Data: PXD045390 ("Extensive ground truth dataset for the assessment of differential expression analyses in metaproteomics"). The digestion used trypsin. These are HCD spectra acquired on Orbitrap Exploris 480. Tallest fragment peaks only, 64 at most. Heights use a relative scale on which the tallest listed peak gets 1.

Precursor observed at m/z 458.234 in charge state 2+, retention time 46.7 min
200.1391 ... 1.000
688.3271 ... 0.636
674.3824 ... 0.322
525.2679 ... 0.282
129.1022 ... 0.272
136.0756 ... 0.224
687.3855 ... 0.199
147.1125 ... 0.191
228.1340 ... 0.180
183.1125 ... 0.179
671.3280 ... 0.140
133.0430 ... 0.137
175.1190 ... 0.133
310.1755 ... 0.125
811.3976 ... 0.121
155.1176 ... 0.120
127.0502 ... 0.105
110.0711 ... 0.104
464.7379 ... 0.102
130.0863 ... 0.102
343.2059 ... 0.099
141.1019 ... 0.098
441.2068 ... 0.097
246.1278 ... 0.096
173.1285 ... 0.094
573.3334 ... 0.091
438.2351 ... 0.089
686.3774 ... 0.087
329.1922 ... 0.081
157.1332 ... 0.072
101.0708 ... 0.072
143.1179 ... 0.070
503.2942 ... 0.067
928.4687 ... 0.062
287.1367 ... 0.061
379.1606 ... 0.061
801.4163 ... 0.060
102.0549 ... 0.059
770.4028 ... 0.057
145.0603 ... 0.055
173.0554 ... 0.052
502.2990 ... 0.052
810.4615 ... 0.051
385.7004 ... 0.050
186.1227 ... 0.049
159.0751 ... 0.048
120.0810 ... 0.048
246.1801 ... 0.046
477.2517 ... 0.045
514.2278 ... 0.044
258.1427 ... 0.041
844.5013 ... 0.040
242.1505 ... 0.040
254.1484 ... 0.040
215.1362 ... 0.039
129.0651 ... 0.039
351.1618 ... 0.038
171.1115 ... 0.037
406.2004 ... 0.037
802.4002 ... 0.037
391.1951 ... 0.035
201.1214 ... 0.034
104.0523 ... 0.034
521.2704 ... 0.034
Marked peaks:
ion	m/z
y1 +K	147.1125
y2 +Y	310.1755
y4 +GA	438.2351
y5 +S	525.2679
y6 +Y	688.3271
y7 +L	801.4163
b2 +NL	228.1340
b3 +Y	391.1951
y1-H2O	129.1022
y1-NH3	130.0863
a2	200.1391
SG-H2O internal	127.0502
SG internal	145.0603
YSGA internal	379.1606
immonium Y	136.0756
Shortlist:
#1 NLYSGAYK, 0.99
Modified residues: none
Chemical formula: C42H62N10O13
Precursor neutral mass: 914.453 Da
Probably co-isolated: AGITANLQK, 2+, precursor 458.27. Ions: b2 129.0651, b3 242.1505, y4 502.2990, y5 573.3334, y6 674.3824